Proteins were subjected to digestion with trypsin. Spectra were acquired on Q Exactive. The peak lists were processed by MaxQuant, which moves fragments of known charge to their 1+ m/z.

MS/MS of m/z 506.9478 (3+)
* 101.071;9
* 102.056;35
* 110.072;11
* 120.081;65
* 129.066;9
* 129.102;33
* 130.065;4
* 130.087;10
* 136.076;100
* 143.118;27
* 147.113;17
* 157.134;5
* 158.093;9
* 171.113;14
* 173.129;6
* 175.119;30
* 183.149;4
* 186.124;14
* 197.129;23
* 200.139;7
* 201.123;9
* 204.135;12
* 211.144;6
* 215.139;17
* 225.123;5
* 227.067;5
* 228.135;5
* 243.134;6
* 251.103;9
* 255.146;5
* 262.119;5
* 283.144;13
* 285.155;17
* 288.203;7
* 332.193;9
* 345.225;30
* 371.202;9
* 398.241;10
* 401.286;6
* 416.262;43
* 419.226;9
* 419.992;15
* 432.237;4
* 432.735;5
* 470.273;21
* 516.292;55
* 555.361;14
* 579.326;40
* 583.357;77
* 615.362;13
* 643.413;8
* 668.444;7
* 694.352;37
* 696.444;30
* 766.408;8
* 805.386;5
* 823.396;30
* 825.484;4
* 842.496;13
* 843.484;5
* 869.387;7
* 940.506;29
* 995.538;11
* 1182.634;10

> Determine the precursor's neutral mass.
1517.822 Da [(m/z − 1.00728) × 3].

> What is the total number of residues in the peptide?
Length: 13 residues.

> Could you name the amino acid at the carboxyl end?
Arginine, symbol R.

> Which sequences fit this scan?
{"VRDVLLEDYAGLR": 0.99}

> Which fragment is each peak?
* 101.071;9 AG-CO internal
* 102.056;35 E immonium
* 110.072;11 ?
* 120.081;65 ?
* 129.066;9 AG internal
* 129.102;33 ?
* 130.065;4 ?
* 130.087;10 ?
* 136.076;100 Y immonium
* 143.118;27 GL-CO internal
* 147.113;17 ?
* 157.134;5 ?
* 158.093;9 y1-NH3+
* 171.113;14 GL internal
* 173.129;6 ?
* 175.119;30 y1+
* 183.149;4 ?
* 186.124;14 ?
* 197.129;23 ?
* 200.139;7 ?
* 201.123;9 ?
* 204.135;12 ?
* 211.144;6 ?
* 215.139;17 LE-CO internal
* 225.123;5 LE-H2O internal
* 227.067;5 ?
* 228.135;5 ?
* 243.134;6 LE internal
* 251.103;9 ?
* 255.146;5 ?
* 262.119;5 ?
* 283.144;13 ?
* 285.155;17 ?
* 288.203;7 y2+
* 332.193;9 ?
* 345.225;30 y3+
* 371.202;9 b3+
* 398.241;10 ?
* 401.286;6 ?
* 416.262;43 y4+
* 419.226;9 ?
* 419.992;15 ?
* 432.237;4 ?
* 432.735;5 ?
* 470.273;21 b4+
* 516.292;55 ?
* 555.361;14 a5+
* 579.326;40 y5+
* 583.357;77 b5+
* 615.362;13 ?
* 643.413;8 ?
* 668.444;7 a6+
* 694.352;37 y6+
* 696.444;30 b6+
* 766.408;8 ?
* 805.386;5 y7-H2O+
* 823.396;30 y7+
* 825.484;4 b7+
* 842.496;13 ?
* 843.484;5 ?
* 869.387;7 ?
* 940.506;29 b8+
* 995.538;11 ?
* 1182.634;10 ?

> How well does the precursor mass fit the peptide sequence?
Using the theoretical m/z of 506.9473, one obtains an error of +0.9 ppm.

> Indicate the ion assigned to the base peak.
You are looking at Y immonium at m/z 136.076, which corresponds to the immonium ion of tyrosine.